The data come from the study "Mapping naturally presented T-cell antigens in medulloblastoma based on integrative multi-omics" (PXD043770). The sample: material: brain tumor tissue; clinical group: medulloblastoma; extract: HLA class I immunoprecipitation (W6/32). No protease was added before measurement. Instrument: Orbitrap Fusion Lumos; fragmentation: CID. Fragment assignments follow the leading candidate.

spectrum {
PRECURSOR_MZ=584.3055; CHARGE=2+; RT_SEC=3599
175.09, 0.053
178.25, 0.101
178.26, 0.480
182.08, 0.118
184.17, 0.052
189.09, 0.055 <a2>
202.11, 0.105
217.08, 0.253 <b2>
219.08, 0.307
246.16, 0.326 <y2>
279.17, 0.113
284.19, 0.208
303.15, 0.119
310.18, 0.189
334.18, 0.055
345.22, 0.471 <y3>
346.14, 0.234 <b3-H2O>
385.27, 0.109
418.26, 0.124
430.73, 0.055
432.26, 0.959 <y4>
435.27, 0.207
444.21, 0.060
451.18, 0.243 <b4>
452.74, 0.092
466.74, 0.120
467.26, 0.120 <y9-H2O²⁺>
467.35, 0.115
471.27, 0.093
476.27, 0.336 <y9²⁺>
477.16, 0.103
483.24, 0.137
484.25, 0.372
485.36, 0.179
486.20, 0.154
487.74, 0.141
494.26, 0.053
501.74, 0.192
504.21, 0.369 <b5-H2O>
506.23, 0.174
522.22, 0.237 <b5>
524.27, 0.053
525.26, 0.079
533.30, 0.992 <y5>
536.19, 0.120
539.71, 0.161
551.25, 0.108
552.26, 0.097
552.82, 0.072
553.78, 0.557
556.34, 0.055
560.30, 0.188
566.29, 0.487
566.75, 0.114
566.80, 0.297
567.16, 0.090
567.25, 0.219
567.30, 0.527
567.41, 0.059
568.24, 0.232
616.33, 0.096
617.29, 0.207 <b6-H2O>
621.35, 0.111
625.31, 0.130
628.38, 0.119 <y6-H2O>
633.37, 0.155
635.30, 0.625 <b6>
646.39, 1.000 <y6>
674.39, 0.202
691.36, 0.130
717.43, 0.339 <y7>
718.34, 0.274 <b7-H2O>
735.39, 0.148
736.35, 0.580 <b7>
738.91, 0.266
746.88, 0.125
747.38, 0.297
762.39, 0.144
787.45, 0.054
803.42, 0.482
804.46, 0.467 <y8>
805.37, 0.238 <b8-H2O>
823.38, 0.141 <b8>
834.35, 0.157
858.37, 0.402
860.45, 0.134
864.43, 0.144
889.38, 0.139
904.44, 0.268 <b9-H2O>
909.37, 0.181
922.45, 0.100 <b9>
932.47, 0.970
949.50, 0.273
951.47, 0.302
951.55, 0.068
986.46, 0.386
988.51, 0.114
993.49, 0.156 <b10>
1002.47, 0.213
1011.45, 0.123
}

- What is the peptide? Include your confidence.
  DTFSALTSVAR (high)

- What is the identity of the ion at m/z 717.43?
  m/z 717.43: y7, the last 7 residues (ALTSVAR), charge 1+.

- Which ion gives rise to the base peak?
  The peak at m/z 646.39 belongs to y6, i.e. the last 6 residues (LTSVAR), charge 1+.

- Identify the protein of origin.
  Prolyl 4-hydroxylase subunit alpha-3 (P4HA3, Q7Z4N8), residues 29 to 39.